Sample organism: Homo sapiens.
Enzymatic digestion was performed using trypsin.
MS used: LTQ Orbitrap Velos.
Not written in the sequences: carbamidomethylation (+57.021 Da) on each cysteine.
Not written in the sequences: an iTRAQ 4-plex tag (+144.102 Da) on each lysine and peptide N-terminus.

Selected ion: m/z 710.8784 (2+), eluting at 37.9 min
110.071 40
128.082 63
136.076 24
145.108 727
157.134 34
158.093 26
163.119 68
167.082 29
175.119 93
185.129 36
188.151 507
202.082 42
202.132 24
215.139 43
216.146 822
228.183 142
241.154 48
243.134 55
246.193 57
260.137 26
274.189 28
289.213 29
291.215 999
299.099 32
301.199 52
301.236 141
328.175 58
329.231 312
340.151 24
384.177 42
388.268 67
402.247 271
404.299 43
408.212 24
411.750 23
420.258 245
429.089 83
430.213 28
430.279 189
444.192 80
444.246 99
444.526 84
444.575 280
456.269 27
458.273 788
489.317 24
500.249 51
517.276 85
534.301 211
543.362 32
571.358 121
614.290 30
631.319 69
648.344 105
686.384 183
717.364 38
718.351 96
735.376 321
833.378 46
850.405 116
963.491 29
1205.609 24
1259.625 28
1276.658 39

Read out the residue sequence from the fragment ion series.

Precursor neutral mass is 1419.742 Da (m/z 710.8784, charge state 2+).

From a start of water plus a proton (19.018), the y ions read from the C-terminal end:
y1 291.215: +272.197 = K(+144.10)
y2 420.258: +129.043 = E
y3 534.301: +114.043 = N
y4 648.344: +114.043 = N
y5 735.376: +87.032 = S
y6 850.405: +115.029 = D
y7 963.491: +113.086 = L/I
y9 1205.609: +242.118 = a gap consistent with E + L/I, or N + Q
The gap from the last y ion to the whole peptide (MH+) is 215.14, which corresponds to A with the terminal +144.10

From a start of one proton (1.007), the b ions read from the N-terminal end:
b1 216.146: +215.139 = A with the terminal +144.10
b2 329.231: +113.085 = L/I
b3 458.273: +129.042 = E
b4 571.358: +113.085 = L/I
b5 686.384: +115.026 = D

Peptide matched to the spectrum: ALELDSNNEK, computed mass 1419.745 Da. Note that the steps do not separate L from I.

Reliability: 0.99
Peak assignments: 291.215 = y1; 216.146 = b1; 458.273 = b3; 145.108 = tag ion; 188.151 = a1; 735.376 = y5; 329.231 = b2; 402.247 = y2-H2O; 420.258 = y2; 534.301 = y3; 430.279 = a3; 686.384 = b5; 301.236 = a2; 571.358 = b4; 850.405 = y6; 648.344 = y4; 718.351 = y5-NH3; 517.276 = y3-NH3; 631.319 = y4-NH3; 243.134 = LE internal; 833.378 = y6-NH3; 215.139 = LE-CO internal; 202.082 = SN internal; 717.364 = y5-H2O; 543.362 = a4; 963.491 = y7; 274.189 = y1-NH3; 1205.609 = y9